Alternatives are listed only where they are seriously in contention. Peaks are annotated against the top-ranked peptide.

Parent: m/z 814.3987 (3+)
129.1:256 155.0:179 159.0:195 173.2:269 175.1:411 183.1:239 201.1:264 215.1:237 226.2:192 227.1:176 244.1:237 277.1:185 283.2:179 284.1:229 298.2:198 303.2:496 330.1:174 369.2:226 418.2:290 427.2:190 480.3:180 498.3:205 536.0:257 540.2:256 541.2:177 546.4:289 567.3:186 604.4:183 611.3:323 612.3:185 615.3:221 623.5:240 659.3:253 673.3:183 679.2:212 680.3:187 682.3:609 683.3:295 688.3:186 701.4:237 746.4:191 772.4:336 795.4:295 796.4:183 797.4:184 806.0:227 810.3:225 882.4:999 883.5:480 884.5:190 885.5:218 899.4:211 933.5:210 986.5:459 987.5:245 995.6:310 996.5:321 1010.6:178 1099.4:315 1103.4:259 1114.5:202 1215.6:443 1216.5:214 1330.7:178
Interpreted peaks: 175.1 = y1 +R, 427.2 = y3 +HD, 540.2 = y4 +L, 611.3 = y5 +A, 682.3 = y6 +A, 795.4 = y7 +L, 882.4 = y8 +S, 995.6 = y9 +I, 498.3 = y9++, 772.4 = y14++, 201.1 = b2 +LS, 701.4 = b6, 899.4 = b8 +PT, 1099.4 = b10 +AE, 688.3 = b12++ +M[+15.9949]E, 183.1 = b2-H2O, 330.1 = b3-H2O, 679.2 = b12-H2O++, 173.2 = a2, 673.3 = a6, 796.4 = y7 M+1, 883.5 = y8 M+1
Ranked matches: {"LSFTDHPTAEM[+15.9949]EAISLAALHDR": "99%"}
Modified residues: oxidation on M11; Formula: C105H165N29O36S; Matched intensity: 41%; Backbone bonds with an ion: 13 of 21; From protein: Phosphoribosylformylglycinamidine synthase (Pfas, Q5SUR0); Stretches of unproven order: L1-S2, F3-H6, P7-T8, A9-E10, M11-E12, H20-D21

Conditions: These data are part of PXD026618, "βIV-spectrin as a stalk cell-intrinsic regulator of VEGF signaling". Organism of origin: Mus musculus. The sample: material: endothelial cells. Recorded on Orbitrap Fusion Lumos. Low-resolution MS/MS; allow 0.5 m/z on fragment masses.